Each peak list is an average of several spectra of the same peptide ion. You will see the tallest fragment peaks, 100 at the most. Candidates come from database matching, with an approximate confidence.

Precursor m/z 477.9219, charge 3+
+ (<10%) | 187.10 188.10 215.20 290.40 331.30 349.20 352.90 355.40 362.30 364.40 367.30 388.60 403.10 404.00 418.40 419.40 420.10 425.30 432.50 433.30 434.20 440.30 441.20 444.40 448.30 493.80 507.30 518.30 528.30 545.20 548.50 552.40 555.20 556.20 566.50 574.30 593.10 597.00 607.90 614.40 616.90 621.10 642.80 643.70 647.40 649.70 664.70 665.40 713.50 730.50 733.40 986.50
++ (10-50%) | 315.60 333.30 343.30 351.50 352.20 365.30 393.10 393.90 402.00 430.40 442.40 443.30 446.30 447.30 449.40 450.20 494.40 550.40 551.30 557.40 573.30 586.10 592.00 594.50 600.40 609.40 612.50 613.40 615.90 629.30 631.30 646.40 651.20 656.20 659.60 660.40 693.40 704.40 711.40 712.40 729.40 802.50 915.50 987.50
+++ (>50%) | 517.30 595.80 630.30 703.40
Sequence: ITLNMGVGEAIADK
How sure: 99%
Mods: none | Molecular formula: C61H106N16O21S | Organism: Escherichia coli | Order taken from the database: I1-T2, L3-N4, D13-K14
Matched peaks: y7+ (703.40), b6+ (630.30), y5+ (517.30), y4+ (446.30), y7++ (352.20), y12++ (609.40), y3+ (333.30), b4+ (442.40), b7++ (365.30), b7+ (729.40), y7+ 13C (704.40), y8++ (402.00), y6+ (646.40), b11++ (550.40), b7-H2O+ (711.40), b6+ 13C (631.30), y6-NH3+ (629.30), b9-H2O++ (449.40), b5+ (573.30), y9++ (430.40), b12++ (586.10), b9+ (915.50), y8+ (802.50), y5+ 13C (518.30), b10+ (986.50), b7+ 13C (730.50), b10++ (493.80), b2+ (215.20), b4-NH3+ (425.30), a2+ (187.10), y6+ 13C (647.40)

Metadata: Organism(s): Escherichia coli. Fragmented using CID. Fragments were measured at unit resolution, so match them within 0.5 m/z.